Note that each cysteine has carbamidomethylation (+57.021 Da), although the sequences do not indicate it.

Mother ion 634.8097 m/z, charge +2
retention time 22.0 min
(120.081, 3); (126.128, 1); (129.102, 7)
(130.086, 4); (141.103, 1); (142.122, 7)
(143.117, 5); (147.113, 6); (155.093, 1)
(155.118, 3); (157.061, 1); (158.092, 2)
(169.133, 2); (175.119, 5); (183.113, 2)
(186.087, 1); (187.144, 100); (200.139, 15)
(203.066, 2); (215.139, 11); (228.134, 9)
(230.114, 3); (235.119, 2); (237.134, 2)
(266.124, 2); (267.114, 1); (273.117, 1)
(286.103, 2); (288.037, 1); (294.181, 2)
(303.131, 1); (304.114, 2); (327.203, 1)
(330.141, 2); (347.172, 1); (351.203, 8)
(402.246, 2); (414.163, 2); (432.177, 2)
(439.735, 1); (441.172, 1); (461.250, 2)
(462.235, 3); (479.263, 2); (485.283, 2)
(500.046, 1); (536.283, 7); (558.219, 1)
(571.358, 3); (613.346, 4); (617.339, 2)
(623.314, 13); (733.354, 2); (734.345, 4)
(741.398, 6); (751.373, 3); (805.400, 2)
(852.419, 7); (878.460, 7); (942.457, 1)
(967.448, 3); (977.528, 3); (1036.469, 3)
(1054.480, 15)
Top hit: TISDTQSGQGFK 99%
Mods: none | Monoisotopic mass: 1267.6044 Da | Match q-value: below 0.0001 | Taxon: Proteus mirabilis | Neutral mass: 1267.605 Da | Stretches of unproven order: T1-I2
Interpreted peaks:
* 120.081 = F immonium
* 129.102 = y_1-H2O
* 130.086 = y_1-NH3
* 147.113 = y_1
* 158.092 = int GQ-CO
* 186.087 = int GQ
* 187.144 = a_2
* 203.066 = int SD
* 215.139 = b_2
* 230.114 = int TQ
* 286.103 = int SDT-H2O
* 294.181 = y_2
* 304.114 = int SDT
* 330.141 = int SGQG
* 351.203 = y_3
* 461.250 = y_4-H2O
* 462.235 = y_4-NH3
* 479.263 = y_4
* 536.283 = y_5
* 623.314 = y_6
* 734.345 = y_7-NH3
* 751.373 = y_7
* 852.419 = y_8
* 967.448 = y_9
* 1036.469 = y_10-H2O
* 1054.480 = y_10
Likely co-fragmented peptide: NIVHQQM(+15.99)GGLR (2+, m/z 634.83): y_1 175.119, b_2 228.134, b_3 327.203, y_4 402.246, y_7 805.400, y_8 942.457

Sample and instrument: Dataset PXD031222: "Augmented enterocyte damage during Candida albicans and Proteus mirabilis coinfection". The study covers Candida albicans and Proteus mirabilis HI4320. Sample conditions: strain: HI4320; medium: KBM cell culture medium; treatment: none (unconditioned medium); time: 5 h. The protease here was trypsin. Data were collected on Q Exactive HF.